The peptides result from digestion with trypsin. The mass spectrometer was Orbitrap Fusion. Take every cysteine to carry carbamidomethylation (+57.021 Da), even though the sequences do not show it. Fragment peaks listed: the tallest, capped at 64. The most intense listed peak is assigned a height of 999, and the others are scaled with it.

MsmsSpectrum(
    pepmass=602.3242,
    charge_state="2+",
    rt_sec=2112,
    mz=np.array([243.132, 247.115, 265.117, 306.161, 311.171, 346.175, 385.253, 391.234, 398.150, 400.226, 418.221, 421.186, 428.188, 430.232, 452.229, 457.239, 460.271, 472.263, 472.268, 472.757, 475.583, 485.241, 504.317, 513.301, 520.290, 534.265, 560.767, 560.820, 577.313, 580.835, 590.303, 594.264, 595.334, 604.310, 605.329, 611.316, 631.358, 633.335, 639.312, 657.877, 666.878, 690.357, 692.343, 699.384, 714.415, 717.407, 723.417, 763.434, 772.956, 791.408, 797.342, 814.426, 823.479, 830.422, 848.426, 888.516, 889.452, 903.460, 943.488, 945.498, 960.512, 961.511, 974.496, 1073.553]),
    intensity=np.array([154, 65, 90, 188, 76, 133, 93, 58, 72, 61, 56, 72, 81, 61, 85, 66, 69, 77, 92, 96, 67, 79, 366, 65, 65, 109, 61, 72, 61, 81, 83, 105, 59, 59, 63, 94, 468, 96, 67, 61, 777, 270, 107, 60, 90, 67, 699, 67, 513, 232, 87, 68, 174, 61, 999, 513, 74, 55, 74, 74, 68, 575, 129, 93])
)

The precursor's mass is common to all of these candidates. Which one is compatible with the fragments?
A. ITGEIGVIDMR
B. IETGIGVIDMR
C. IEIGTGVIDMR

The peptide is IEIGTGVIDMR (C).

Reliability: 99%
Ions assigned: b_2 at 243.13; y_2 at 306.16; y_3 at 421.19; y_4 at 534.27; y_5 at 633.34; y_6 at 690.36; y_7 at 791.41; y_8-H2O at 830.42; y_8 at 848.43; y_9-H2O at 943.49; y_9 at 961.51